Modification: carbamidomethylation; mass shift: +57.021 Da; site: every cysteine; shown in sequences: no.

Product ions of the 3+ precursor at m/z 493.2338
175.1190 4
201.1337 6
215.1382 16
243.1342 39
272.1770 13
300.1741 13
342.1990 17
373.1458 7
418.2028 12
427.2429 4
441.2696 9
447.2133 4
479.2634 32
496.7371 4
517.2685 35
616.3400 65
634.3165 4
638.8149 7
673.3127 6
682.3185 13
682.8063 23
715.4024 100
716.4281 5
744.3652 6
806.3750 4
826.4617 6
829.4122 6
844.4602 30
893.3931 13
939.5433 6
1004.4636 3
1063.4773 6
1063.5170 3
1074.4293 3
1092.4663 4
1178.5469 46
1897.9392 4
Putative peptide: IWDAVSGDSKEDR
How sure: 99%
Formula: C62H96N18O24
Calculated mass: 1476.6845 Da
Residues the ladder does not order: G7-D8, S9-D12
Annotated peaks: y1 (175.1190), a2 (272.1770), b2 (300.1741), y8^2 (447.2133), y9^2 (496.7371), y5 (634.3165), y12^2 (682.8063), y7 (806.3750), y8 (893.3931), y10 (1063.5170), y11 (1178.5469)

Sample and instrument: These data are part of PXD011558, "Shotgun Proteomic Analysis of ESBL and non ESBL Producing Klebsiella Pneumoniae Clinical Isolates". The analysed material came from Klebsiella pneumoniae subsp. pneumoniae KP5-1. Shotgun proteomics of clinical Klebsiella pneumoniae isolates, comparing isolates that produce extended-spectrum beta-lactamase (ESBL) with non-producers. Proteins reduced with DTT, alkylated with iodoacetamide and digested overnight with trypsin at 37°C; analysed by shotgun LC-MS/MS on a TripleTOF 5600. Proteins were digested with trypsin. Analysis was carried out on TripleTOF 5600.